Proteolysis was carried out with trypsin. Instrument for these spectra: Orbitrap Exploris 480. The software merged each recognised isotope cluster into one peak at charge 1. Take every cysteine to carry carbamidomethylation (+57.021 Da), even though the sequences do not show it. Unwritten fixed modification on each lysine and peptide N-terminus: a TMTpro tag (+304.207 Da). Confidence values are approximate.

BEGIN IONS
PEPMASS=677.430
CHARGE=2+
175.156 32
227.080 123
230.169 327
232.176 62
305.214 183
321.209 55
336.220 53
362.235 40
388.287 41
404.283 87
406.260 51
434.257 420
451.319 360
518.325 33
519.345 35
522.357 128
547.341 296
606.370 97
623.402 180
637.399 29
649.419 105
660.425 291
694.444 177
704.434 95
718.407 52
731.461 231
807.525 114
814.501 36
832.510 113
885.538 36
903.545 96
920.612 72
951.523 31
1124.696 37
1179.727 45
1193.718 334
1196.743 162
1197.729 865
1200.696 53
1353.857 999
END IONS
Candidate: EILATAK
How sure: 0.90
PTMs: only the fixed ones; Monoisotopic mass: 1352.8524 Da; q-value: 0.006; Precursor neutral mass: 1352.845 Da; Residues whose order the peaks leave open: none
Identified fragments:
305.21	tag ion
406.26	a1
434.26	b1
451.32	y1
519.35	a2
522.36	y2
547.34	b2
623.40	y3
660.43	b3
694.44	y4
731.46	b4
807.53	y5
814.50	b5-H2O
832.51	b5
885.54	b6-H2O
903.55	b6
920.61	y6
1353.86	parent